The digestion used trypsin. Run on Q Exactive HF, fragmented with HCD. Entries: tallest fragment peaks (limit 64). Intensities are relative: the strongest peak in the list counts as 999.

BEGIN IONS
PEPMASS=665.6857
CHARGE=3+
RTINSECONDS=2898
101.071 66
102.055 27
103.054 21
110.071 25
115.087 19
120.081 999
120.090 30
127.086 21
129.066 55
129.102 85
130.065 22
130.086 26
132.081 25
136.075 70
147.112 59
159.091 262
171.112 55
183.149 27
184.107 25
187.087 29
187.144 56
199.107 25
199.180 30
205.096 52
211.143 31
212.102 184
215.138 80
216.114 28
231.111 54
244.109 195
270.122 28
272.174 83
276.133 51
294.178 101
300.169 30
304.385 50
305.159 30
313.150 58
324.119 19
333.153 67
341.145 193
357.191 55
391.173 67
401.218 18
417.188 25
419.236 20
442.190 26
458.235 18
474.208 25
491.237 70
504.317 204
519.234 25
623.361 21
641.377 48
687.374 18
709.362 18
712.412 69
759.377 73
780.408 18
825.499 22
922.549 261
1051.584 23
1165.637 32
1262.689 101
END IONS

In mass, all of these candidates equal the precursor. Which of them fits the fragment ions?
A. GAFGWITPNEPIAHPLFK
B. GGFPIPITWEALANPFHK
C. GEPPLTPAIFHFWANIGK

A; GAFGWITPNEPIAHPLFK. The b and y ions that match come to 14 for A, 2 for B and 1 for C.

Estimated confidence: confident
Explained peaks: 101.07 [a2]; 102.06 [imm E]; 110.07 [imm H]; 120.08 [imm F]; 129.07 [b2]; 129.10 [y1-H2O]; 130.09 [y1-NH3]; 147.11 [y1]; 159.09 [imm W]; 171.11 [internal TP-CO]; 183.15 [internal PI-CO]; 184.11 [internal PN-CO]; 187.14 [internal IT-CO]; 199.11 [internal TP]; 205.10 [internal FG]; 211.14 [internal PI]; 212.10 [internal PN]; 215.14 [internal IT]; 216.11 [internal GW-CO]; 244.11 [internal GW]; 272.17 [internal WI-CO]; 276.13 [b3]; 294.18 [y2]; 300.17 [internal WI]; 305.16 [a4]; 313.15 [internal TPN]; 333.15 [b4]; 341.15 [internal PNE]; 357.19 [internal GWI]; 391.17 [internal FGW]; 401.22 [internal WIT]; 419.24 [internal PIAH]; 442.19 [internal TPNE]; 491.24 [a5]; 504.32 [y4]; 519.23 [b5]; 641.38 [y5]; 712.41 [y6]; 825.50 [y7]; 922.55 [y8]; 1051.58 [y9]; 1165.64 [y10]; 1262.69 [y11]